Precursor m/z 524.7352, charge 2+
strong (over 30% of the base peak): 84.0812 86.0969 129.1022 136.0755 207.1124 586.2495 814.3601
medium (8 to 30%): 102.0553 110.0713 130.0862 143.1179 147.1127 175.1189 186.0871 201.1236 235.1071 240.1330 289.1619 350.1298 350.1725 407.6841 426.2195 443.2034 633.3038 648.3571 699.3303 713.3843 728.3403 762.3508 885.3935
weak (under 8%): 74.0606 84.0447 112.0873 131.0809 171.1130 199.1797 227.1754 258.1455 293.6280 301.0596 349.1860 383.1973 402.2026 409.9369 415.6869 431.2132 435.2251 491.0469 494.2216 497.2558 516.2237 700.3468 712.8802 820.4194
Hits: {"YADLC(+57.02)HNR": "99%"}
Modifications: carbamidomethylation on C5
Formula: C43H65N15O14S
Monoisotopic mass: 1047.4556 Da
Precursor error: +0.2 ppm
Share of listed intensity explained: 60%
Observed mass: 1047.456 Da
Peak assignments:
- y1 +R, 175.12
- y2 +N, 289.16
- y3 +H, 426.22
- y4 +C(+57.02), 586.25
- y4^2, 293.63
- y5 +L, 699.33
- y5^2, 350.17
- y6 +D, 814.36
- y6^2, 407.68
- y7 +A, 885.39
- y7^2, 443.20
- b2 +YA, 235.11
- b3 +D, 350.13
- a2, 207.11
- parent-NH3^2, 516.22
- imm L/I, 86.10
- imm H, 110.07
- imm R-NH3, 112.09
- imm Y, 136.08

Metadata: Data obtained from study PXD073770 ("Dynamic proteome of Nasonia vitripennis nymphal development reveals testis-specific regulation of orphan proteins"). Species of origin: Nasonia vitripennis. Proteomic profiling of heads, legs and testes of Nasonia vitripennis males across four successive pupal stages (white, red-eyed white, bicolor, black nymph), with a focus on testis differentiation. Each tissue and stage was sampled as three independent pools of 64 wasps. The proteins were cleaved with trypsin. The mass spectrometer used for acquisition was Q Exactive HF.